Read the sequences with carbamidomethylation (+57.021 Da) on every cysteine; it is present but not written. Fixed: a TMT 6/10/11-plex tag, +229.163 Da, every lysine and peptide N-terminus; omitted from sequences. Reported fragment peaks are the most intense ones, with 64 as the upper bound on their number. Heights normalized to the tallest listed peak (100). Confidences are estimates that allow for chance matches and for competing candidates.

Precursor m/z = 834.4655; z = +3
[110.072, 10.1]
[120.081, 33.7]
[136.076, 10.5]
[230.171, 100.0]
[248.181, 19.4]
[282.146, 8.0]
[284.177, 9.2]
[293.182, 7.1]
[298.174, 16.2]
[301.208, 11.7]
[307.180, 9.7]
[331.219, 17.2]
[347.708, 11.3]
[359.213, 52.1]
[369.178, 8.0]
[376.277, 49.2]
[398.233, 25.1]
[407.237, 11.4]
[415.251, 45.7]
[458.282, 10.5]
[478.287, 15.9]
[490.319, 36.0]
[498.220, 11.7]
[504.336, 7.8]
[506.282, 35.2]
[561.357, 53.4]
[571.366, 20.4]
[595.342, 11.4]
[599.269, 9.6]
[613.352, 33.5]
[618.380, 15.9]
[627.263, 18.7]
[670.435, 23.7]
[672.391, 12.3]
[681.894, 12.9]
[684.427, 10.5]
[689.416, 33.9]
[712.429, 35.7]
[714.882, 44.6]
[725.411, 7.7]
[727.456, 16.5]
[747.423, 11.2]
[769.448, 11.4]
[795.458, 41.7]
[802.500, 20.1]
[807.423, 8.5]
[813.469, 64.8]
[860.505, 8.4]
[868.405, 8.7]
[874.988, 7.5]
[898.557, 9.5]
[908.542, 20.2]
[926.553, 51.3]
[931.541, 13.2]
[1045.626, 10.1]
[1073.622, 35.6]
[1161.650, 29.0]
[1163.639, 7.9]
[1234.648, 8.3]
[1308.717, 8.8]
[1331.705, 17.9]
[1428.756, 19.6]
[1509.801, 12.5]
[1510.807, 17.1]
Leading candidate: ANPTVTLFPPSSEELQANK, high
PTMs: only the fixed ones; Chemical formula: C106[13C]8H183N25[15N]2O35; Error: +6.7 ppm; Share of listed intensity explained: 61%; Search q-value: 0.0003
Fragment assignments: imm(F) 120.081, whole tag 230.171, int. PPS 282.146, int. PTV 298.174, b(1) 301.208, int. PPSS 369.178, y(1) 376.277, b(2) 415.251, y(2) 490.319, int. PPSSE 498.220, y(3) 561.357, b(4)-H2O 595.342, b(4) 613.352, int. PPSSEE 627.263, y(4)-NH3 672.391, y(4) 689.416, y(11)++ 714.882, b(6)-H2O 795.458, y(5) 802.500, b(6) 813.469, a(7) 898.557, b(7)-H2O 908.542, b(7) 926.553, y(6) 931.541, a(8) 1045.626, b(8) 1073.622, y(9) 1234.648, y(10) 1331.705, y(11) 1428.756
Likely also present: EFPGFLENQK (2+), giving y(2) 504.336, b(2) 506.282, y(3) 618.380, y(4) 747.423, b(5) 807.423, y(5) 860.505, y(8) 1161.650, y(9) 1308.717

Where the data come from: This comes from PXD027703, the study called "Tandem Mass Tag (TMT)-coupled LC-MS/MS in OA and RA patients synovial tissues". Sampled organism(s): Homo sapiens. Recorded for this sample: run type: fraction series; material: synovial tissue; mixed groups: rheumatoid arthritis pools and osteoarthritis pools; extract: high pH reversed-phase peptide fraction. enzyme=trypsin. The peptide ions were fragmented by HCD; the mass spectrometer was Q Exactive.